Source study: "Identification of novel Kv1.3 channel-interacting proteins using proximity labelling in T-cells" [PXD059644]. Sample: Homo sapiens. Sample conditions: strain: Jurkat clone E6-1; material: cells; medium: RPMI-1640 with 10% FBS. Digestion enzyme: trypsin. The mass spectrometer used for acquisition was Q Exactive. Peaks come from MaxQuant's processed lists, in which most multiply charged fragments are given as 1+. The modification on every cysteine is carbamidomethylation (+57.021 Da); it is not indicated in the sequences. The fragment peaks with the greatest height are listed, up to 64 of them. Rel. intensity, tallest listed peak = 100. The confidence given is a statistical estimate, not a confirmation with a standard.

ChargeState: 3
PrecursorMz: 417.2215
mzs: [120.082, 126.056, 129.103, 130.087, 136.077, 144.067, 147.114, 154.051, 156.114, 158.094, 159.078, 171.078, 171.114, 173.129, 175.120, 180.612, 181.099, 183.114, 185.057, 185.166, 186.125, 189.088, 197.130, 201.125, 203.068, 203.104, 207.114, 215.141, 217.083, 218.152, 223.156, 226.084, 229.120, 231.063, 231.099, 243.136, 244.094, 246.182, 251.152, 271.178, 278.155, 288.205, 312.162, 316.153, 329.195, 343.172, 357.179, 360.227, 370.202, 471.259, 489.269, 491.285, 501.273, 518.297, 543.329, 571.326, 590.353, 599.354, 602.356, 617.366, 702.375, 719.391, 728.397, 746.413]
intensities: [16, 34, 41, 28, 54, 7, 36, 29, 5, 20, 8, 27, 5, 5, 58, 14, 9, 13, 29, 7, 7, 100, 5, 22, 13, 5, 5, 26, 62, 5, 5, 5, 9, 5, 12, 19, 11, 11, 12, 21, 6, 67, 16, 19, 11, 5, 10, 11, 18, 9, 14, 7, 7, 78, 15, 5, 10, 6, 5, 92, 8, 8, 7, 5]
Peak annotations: 147.114 y(1) +K, 278.155 y(2) +M, 251.152 b(2) +HL, 316.153 b(5)++ +HEN, 129.103 y(1)-H2O, 130.087 y(1)-NH3, 370.202 b(3)-H2O, 223.156 a(2)
Call: HLHENVELMK (20%); or LSDSIM[Oxidation]NLNVK (10%)
More than one peptide fits the precursor and some of the fragments.
Measured neutral mass: 1248.643 Da